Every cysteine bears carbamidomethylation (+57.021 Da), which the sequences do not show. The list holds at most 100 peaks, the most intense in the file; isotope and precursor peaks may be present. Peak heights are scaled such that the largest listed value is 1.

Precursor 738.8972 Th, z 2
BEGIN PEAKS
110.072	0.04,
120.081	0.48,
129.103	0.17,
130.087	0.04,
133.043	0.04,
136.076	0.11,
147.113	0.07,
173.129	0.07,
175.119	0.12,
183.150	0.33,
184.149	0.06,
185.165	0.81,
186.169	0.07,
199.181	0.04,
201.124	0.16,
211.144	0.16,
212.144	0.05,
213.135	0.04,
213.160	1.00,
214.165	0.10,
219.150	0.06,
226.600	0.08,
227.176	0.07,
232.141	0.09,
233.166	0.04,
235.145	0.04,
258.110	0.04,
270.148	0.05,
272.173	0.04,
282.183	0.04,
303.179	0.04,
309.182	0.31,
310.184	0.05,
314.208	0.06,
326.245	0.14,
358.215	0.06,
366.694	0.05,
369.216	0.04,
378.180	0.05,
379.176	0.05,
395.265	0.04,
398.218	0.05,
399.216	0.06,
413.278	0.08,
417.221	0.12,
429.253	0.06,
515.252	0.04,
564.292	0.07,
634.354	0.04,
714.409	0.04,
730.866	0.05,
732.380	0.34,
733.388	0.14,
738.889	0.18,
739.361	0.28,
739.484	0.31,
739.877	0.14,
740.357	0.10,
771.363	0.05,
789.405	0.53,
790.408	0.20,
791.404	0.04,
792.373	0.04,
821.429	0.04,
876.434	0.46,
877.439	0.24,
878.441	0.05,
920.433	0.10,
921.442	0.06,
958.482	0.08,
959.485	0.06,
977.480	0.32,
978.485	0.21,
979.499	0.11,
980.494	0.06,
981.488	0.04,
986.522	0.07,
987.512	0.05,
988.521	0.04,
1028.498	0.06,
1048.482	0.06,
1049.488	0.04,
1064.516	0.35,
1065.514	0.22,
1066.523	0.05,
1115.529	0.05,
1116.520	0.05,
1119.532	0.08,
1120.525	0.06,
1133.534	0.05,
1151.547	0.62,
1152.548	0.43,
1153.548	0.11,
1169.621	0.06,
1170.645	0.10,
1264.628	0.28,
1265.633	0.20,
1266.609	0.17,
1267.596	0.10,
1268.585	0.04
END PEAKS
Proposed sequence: VLLSSTSGPAFNAGR
Confidence: 99%
Theoretical neutral mass: 1475.7732 Da; Intensity explained: 62%; Backbone bonds with an ion: 12 of 14; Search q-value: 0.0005; Neutral mass: 1475.780 Da; Termini: one end was not made by the enzyme; Residues the ladder does not order: V1-L2, P9-A10
Peaks accounted for: 213.160 is b2, 185.165 is a2, 1151.547 is y12, 789.405 is y8, 120.081 is Imm-F, 876.434 is y9, 1152.548 is y12 M+1, 1064.516 is y11, 732.380 is y7, 977.480 is y10, 1264.628 is y13, 877.439 is y9 M+1, 1065.514 is y11 M+1, 978.485 is y10 M+1, 1265.633 is y13 M+1, 790.408 is y8 M+1, 201.124 is LS internal, 326.245 is b3, 733.388 is y7 M+1, 417.221 is y4, 175.119 is y1, 1153.548 is y12 M+2, 214.165 is b2 M+1, 232.141 is y2, 413.278 is b4, 564.292 is y5, 173.129 is LS-CO internal, 227.176 is LL internal, 186.169 is a2 M+1, 314.208 is LLS internal, 1066.523 is y11 M+2, 878.441 is y9 M+2, 1133.534 is y12-H2O, 366.694 is y7(2+), 199.181 is LL-CO internal, 303.179 is y3, 395.265 is b4-H2O

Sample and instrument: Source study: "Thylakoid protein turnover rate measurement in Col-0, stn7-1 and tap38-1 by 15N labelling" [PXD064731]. The specimen is from Arabidopsis thaliana. The sample: strain: Col-0; genotype: wild type; treatment: 15N metabolic labelling. The sample was digested using trypsin. The spectra come from Orbitrap Exploris 240, and fragmentation was by HCD.